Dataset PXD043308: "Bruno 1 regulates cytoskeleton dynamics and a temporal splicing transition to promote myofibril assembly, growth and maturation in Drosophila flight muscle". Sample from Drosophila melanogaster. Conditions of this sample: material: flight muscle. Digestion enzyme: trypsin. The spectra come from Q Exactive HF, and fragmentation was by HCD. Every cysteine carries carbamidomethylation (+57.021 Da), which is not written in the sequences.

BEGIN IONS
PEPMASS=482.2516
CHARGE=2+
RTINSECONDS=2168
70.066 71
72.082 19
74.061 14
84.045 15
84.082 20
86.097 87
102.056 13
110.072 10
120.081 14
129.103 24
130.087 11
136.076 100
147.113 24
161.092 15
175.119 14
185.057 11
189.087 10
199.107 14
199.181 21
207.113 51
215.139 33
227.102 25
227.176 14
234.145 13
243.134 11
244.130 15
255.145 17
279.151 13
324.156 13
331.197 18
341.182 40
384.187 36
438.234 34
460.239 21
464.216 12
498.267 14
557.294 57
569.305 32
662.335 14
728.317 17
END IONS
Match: TSLSEVEAK
Match confidence: 75%
Other contenders: ELYPPESK picked at isotope +1 (10%)
Different peptides fit this precursor.
Fragment ions, assuming the first: immonium V at 72.08, a1 at 74.06, immonium E-H2O at 84.05, immonium K-NH3 at 84.08, immonium L/I at 86.10, immonium E at 102.06, y1-H2O at 129.10, y1-NH3 at 130.09, y1 at 147.11, a2 at 161.09, b2 at 189.09, y5-H2O^2 at 279.15, y5-H2O at 557.29, y6 at 662.34